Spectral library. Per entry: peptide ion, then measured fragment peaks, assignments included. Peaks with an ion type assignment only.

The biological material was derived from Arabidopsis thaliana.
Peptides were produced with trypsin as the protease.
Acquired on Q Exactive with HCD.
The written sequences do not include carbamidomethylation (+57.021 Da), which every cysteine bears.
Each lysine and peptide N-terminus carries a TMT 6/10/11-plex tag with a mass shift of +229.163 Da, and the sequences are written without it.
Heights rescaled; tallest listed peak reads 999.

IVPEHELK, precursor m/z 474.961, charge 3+
110.0707 999 immonium H
230.1690 524 cleaved tag
315.2567 42 a1
343.2523 134 b1
376.2741 304 y1
378.2319 54 y4++
403.2414 98 b5++
442.3211 243 b2
443.3190 37 b2 iso1
467.7583 40 b6++
489.3590 231 y2
490.3547 43 y2 iso1
618.4003 170 y3
619.3941 44 y3 iso1
640.4226 66 a4
668.4132 269 b4
Probability: 99%